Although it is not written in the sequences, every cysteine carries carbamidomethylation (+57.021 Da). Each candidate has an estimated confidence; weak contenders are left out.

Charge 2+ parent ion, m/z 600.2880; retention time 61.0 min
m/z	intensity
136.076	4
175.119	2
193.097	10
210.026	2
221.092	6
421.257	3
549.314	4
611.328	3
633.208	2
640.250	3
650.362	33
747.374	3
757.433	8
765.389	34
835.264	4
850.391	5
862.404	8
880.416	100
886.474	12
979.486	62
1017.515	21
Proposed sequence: GYVDDTQFVR [99%]
Mods: none
Chemical formula: C53H78N14O18
Cleavages seen: 7 of 9
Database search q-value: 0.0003
Measured neutral mass: 1198.561 Da
Stretches of unproven order: G1-Y2, F8-V9
Fragment ions: 880.416 y7+; 979.486 y8+; 765.389 y6+; 650.362 y5+; 193.097 a2+; 862.404 y7-H2O+; 221.092 b2+; 549.314 y4+; 136.076 imm Y; 421.257 y3+; 747.374 y6-H2O+; 175.119 y1+

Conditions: Taxonomy: Homo sapiens. Recorded for this sample: clinical group: ovarian cancer metastasis; extract: ECM enrichment, urea solubilization, trypsin digest. The protease here was trypsin. These spectra were measured on Q Exactive.